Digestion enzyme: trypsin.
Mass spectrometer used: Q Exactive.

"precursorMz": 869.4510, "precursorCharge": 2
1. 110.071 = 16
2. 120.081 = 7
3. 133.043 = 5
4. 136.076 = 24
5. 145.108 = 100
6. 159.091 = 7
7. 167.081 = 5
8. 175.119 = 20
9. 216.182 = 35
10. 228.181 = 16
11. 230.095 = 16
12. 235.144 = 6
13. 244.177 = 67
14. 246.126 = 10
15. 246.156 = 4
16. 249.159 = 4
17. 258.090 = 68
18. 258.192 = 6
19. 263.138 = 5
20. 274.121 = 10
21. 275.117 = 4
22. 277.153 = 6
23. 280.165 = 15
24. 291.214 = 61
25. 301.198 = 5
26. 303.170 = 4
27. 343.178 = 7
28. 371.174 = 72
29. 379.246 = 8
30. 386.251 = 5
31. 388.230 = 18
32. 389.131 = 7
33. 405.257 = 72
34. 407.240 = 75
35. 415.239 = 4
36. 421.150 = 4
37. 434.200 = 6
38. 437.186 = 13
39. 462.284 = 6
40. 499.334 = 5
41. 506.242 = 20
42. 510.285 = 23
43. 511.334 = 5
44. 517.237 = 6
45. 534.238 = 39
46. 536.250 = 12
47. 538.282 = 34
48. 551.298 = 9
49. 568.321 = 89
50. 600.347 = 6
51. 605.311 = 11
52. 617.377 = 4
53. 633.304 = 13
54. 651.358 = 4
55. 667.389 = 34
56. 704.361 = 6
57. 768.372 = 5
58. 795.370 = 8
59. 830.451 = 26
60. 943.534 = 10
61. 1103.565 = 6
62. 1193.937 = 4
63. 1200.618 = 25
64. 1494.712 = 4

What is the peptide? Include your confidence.
(itraq4)-VYMPC(cam)LYVYNK(itraq4) (prob. 99%)

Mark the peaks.
291.214 is y1, 405.257 is y2, 568.321 is y3, 667.389 is y4, 830.451 is y5, 943.534 is y6, 1103.565 is y7, 1200.618 is y8, 1494.712 is y10, 244.177 is b1, 407.240 is b2, 538.282 is b3, 795.370 is b5, 388.230 is y2-17, 551.298 is y3-17, 216.182 is a1, 379.246 is a2, 510.285 is a3, 230.095 is internal PC(cam)-28, 235.144 is internal YV-28, 246.126 is internal C(cam)L-28, 249.159 is internal LY-28, 258.090 is internal PC(cam), 263.138 is internal YV, 274.121 is internal C(cam)L, 277.153 is internal LY, 371.174 is internal PC(cam)L, 389.131 is internal MPC(cam), 437.186 is internal C(cam)LY, 534.238 is internal PC(cam)LY, 536.250 is internal C(cam)LYV, 633.304 is internal PC(cam)LYV, 133.043 is imm C(cam), 136.076 is imm Y, 145.108 is tag ion

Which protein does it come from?
Developmentally-regulated GTP-binding protein 2 (Drg2, Q9QXB9), residues 237 to 247.

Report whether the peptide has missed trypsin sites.
No missed sites.

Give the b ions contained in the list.
b1, b2, b3 and b5.